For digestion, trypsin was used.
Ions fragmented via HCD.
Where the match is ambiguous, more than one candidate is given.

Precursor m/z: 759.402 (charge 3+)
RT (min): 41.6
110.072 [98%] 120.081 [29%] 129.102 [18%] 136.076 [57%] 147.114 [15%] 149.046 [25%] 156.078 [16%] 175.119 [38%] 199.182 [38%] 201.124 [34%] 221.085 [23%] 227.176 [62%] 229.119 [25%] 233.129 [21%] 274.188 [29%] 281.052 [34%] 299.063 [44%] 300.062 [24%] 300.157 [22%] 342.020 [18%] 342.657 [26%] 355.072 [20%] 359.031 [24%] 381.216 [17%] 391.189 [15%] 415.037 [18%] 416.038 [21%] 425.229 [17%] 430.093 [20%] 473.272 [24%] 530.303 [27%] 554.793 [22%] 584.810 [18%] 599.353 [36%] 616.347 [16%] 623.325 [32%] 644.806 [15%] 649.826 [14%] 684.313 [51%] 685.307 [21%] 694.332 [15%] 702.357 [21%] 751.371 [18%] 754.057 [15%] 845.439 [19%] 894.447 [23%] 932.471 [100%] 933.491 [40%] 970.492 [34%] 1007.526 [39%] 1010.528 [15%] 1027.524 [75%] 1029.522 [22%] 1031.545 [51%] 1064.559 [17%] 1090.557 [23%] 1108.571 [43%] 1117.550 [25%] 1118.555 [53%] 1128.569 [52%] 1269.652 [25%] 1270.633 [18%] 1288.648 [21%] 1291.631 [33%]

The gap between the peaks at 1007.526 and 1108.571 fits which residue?
Between the peaks lies a gap of 101.045, matching threonine (T), for which the residue mass is 101.048.

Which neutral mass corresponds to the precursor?
Result 2275.184 Da; calc: (m/z − 1.00728) × 3.

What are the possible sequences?
NRPSDNPLITHVSSIDQLNR (prob. 99%)

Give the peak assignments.
y1 175.12; y4 530.30; y7 845.44; y8 932.47; y9 1031.55; y10²⁺ 584.81; y11 1269.65; b6 684.31; b6²⁺ 342.66; b7²⁺ 391.19; b8 894.45; b9 1007.53; b10 1108.57; b10²⁺ 554.79; b11²⁺ 623.33; b10-H2O 1090.56; b14-NH3²⁺ 751.37; imm. H 110.07

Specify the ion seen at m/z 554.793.
Assignment for m/z 554.793: b10²⁺, i.e. the first 10 residues (NRPSDNPLIT), charge 2+.

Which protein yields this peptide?
Threonylcarbamoyl-AMP synthase (SUA5, P32579), residues 94 to 113.

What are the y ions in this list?
y1, y4, y7, y8, y9, y10 and y11.

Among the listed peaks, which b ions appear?
b6, b7, b8, b9, b10 and b11.